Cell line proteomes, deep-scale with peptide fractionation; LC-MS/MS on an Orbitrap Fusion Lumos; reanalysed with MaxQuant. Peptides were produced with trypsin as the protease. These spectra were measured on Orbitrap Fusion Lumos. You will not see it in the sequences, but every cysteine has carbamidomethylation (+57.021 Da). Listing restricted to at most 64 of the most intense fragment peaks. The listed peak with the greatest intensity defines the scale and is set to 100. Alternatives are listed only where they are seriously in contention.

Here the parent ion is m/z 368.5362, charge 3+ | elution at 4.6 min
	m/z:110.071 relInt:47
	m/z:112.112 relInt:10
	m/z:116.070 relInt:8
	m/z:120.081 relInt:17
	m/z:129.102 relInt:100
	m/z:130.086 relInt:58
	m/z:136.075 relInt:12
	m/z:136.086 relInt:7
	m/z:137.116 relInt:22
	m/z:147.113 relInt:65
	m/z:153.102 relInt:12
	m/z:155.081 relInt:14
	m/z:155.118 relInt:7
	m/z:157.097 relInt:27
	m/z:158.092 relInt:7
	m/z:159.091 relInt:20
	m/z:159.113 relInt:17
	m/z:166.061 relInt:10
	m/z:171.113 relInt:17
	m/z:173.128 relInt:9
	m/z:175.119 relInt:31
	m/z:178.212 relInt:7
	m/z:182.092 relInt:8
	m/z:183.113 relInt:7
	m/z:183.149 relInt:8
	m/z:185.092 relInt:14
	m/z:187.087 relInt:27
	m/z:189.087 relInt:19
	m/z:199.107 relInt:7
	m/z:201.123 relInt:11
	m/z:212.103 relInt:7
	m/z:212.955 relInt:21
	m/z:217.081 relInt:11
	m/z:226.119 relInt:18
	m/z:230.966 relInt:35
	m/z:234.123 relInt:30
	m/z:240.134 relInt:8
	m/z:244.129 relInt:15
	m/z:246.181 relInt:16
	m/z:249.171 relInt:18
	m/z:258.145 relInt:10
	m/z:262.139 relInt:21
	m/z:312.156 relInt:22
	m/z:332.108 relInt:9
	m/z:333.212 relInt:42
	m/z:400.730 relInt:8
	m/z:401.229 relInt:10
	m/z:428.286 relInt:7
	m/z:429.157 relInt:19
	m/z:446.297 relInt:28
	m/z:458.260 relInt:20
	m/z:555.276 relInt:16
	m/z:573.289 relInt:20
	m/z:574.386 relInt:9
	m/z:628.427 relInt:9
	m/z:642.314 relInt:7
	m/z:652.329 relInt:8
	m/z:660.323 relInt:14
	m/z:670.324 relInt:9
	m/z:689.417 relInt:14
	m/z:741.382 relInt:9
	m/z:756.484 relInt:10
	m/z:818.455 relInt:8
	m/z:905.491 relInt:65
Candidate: TPSEDKLSVK
Probability: 99%
Formula: C47H82N12O18; Explained intensity: 40%; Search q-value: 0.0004; Observed mass: 1102.587 Da
Fragment annotation:
129.102,y1-H2O
130.086,y1-NH3
147.113,y1
171.113,a2
199.107,b2
246.181,y2
258.145,a3
332.108,internal SED
333.212,y3
400.730,y7-H2O++
428.286,y4-H2O
429.157,internal PSED
446.297,y4
574.386,y5
689.417,y6
818.455,y7
905.491,y8